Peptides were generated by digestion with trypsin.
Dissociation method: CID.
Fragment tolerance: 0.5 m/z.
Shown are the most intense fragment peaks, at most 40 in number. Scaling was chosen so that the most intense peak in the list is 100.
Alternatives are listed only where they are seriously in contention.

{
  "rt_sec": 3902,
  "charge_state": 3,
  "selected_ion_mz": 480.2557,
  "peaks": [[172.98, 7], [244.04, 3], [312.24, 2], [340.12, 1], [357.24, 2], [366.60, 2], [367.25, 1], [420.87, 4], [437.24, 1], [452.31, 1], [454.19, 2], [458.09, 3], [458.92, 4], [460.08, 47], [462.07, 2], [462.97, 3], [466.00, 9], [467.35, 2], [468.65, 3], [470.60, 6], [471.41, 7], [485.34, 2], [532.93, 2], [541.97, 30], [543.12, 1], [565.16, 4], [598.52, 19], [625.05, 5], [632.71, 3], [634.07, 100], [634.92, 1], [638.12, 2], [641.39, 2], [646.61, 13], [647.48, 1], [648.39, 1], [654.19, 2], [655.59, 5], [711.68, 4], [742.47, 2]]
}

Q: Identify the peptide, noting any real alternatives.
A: (+43.01)-EALLEAKDEIHK
Confidence: 0.85

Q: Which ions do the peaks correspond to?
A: 634.07 [y(11)^2+]; 541.97 [y(9)^2+]; 598.52 [y(10)^2+]; 646.61 [b(11)^2+]; 172.98 [b(1)]; 420.87 [y(7)^2+]; 244.04 [b(2)]; 485.34 [y(8)^2+]

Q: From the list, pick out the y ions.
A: y7, y8, y9, y10 and y11.

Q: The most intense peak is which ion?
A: You are looking at y(11)^2+ at m/z 634.07, which corresponds to the last 11 residues (ALLEAKDEIHK), charge 2+.

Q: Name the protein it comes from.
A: Ribonuclease Y (rny, O31774), residues 57 to 68.

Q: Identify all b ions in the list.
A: b1, b2 and b11.